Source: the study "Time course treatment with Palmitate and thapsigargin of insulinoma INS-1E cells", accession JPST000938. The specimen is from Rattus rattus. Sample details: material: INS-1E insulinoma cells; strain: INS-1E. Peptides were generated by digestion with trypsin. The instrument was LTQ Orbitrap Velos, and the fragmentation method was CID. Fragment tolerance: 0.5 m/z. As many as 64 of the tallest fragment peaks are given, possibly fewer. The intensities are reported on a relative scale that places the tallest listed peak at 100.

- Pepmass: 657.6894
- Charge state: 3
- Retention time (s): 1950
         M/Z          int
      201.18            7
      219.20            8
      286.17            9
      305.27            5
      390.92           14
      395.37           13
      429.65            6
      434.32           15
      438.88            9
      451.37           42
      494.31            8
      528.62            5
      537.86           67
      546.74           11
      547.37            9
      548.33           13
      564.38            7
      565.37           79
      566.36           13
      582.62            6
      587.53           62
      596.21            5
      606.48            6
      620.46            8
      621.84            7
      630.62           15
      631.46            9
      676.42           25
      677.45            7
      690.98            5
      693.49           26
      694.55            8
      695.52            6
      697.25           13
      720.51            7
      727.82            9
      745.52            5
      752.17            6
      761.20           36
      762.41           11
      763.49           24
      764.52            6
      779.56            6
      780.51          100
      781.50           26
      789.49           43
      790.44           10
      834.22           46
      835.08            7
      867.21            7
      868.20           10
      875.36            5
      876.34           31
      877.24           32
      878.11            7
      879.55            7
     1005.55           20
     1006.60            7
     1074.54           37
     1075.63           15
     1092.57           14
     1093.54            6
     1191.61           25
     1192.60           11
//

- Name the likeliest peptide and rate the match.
  * (itraq8)-ENQLSESVSQNK(itraq8) | secure

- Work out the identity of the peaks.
  451.37 (y1), 565.37 (y2), 693.49 (y3), 780.51 (y4), 390.92 (y4++), 879.55 (y5), 434.32 (b1), 676.42 (b3), 789.49 (b4), 395.37 (b4++), 438.88 (b5++), 1005.55 (b6), 1092.57 (b7), 546.74 (b7++), 1191.61 (b8), 761.20 (b11++), 763.49 (y4-NH3), 494.31 (b6-H2O++), 1074.54 (b7-H2O), 537.86 (b7-H2O++), 587.53 (b8-H2O++), 548.33 (b2 or y7++), 566.36 (y2 iso1), 677.45 (b3 iso1), 694.55 (y3 iso1), 764.52 (y4-NH3 iso1), 781.50 (y4 iso1), 790.44 (b4 iso1), 1006.60 (b6 iso1), 1075.63 (b7-H2O iso1), 1093.54 (b7 iso1), 1192.60 (b8 iso1)

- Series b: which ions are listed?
  b1, b3, b4, b5, b6, b7, b8 and b11.

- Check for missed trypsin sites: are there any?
  Missed cleavages: none.

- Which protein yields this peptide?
  RUN domain-containing protein 3B (Rundc3b, Q3B7K9, Rattus norvegicus), residues 273 to 284.